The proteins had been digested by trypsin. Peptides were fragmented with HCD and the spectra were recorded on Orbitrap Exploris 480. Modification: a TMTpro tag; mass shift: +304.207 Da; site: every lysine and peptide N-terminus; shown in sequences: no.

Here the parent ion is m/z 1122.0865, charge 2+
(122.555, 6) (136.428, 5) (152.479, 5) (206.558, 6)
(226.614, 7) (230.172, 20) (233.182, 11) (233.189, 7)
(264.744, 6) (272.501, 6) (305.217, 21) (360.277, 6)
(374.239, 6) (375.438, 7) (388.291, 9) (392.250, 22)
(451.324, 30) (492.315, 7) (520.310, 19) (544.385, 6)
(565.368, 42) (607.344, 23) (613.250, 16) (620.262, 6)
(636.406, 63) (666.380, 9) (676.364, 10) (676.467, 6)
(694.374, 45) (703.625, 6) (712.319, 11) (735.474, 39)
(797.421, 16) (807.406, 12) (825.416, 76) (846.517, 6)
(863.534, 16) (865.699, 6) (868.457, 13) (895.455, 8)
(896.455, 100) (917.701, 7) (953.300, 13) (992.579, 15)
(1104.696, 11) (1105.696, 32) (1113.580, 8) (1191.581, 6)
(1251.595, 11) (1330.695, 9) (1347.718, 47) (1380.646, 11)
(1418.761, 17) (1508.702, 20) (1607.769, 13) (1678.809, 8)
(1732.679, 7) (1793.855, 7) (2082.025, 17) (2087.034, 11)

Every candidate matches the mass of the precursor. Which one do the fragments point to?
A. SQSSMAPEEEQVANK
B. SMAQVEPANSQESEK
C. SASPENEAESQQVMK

A, i.e. SQSSMAPEEEQVANK. b and y ions matched: 19 for A, 3 for B and 2 for C.

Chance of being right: 0.99
Peaks accounted for:
* 896.455 = b6
* 825.416 = b5
* 636.406 = y3
* 1347.718 = y9
* 694.374 = b4
* 565.368 = y2
* 735.474 = y4
* 451.324 = y1
* 607.344 = b3
* 392.250 = b1
* 305.217 = whole tag
* 1508.702 = b11
* 520.310 = b2
* 1418.761 = y10
* 613.250 = internal PEEEQ
* 797.421 = a5
* 863.534 = y5
* 992.579 = y6
* 868.457 = a6
* 1607.769 = b12
* 807.406 = b5-H2O
* 712.319 = internal PEEEQV
* 1380.646 = b10
* 1251.595 = b9
* 676.364 = b4-H2O
* 1330.695 = y9-NH3
* 666.380 = a4
* 1113.580 = precursor-NH3^2+
* 1678.809 = b13
* 492.315 = a2